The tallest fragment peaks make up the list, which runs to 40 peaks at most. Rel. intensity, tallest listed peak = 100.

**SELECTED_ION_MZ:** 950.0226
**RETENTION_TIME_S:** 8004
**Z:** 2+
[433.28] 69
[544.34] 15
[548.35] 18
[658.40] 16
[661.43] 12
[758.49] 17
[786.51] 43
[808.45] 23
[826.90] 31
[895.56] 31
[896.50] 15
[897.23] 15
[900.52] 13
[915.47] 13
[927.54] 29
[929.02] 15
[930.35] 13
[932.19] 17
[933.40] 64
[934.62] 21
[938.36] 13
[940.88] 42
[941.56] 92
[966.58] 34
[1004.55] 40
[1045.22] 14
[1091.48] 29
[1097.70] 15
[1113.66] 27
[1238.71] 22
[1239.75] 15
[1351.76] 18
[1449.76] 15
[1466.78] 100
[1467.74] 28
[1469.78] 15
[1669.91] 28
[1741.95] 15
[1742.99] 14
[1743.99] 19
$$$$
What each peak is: 548.35 y2, 661.43 y3, 808.45 y4, 895.56 y5, 966.58 y6, 1113.66 y7, 1469.78 y10, 544.34 b3, 658.40 b4, 786.51 b5, 933.40 b6, 1004.55 b7, 1091.48 b8, 1238.71 b9, 1351.76 b10, 915.47 b6-18, 758.49 a5, 940.88 precursor-18^2, 896.50 y5 M+1, 1239.75 b9 M+1
Peptide: (+229.16)-SLNNQFASFID(+57.02)K(+229.16)
How sure: 90%
Mods: a TMT 6/10/11-plex tag on the N-terminus, carbamidomethylation on D11 and a TMT 6/10/11-plex tag on K12
Theoretical neutral mass: 1898.0304 Da
Intensity explained: 47%
Bond coverage: 9 of 11
Precursor neutral mass: 1898.031 Da
Order not fixed by the main ion series: S1-L2, D11-K12

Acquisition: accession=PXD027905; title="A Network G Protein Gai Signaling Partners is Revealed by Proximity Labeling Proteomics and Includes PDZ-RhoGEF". Source organism: Homo sapiens. The protease used was trypsin. Mass spectrometer Orbitrap Fusion, fragmentation CID. Fragment m/z values are accurate only to about 0.5.